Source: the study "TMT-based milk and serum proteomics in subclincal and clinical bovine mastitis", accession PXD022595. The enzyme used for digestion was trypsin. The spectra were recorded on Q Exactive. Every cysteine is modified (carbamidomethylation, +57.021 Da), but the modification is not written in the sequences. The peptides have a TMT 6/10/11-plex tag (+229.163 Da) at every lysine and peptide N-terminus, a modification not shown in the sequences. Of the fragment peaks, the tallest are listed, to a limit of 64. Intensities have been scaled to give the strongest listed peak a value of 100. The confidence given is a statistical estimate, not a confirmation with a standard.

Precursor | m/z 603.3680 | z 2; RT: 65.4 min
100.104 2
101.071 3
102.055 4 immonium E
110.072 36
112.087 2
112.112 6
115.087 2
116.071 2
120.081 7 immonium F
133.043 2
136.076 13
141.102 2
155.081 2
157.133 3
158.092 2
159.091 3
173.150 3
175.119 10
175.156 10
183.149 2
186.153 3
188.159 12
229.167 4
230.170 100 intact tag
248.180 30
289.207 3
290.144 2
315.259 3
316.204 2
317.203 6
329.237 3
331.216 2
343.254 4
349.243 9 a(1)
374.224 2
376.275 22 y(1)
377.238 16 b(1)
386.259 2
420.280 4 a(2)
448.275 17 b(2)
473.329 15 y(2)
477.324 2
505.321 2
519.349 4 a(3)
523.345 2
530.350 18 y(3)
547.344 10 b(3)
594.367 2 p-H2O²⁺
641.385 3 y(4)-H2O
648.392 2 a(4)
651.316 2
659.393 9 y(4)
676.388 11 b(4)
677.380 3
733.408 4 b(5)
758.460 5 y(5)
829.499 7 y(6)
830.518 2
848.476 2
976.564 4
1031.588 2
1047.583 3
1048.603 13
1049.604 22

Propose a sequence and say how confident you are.
FAVEGPK
Confidence: 99%

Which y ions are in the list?
y1, y2, y3, y4, y5 and y6.

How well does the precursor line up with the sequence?
From the calculated m/z, 603.3684, an error of -0.6 ppm follows.

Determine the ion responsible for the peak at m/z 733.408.
The peak at m/z 733.408 belongs to b(5), i.e. the first 5 residues (FAVEG), charge 1+.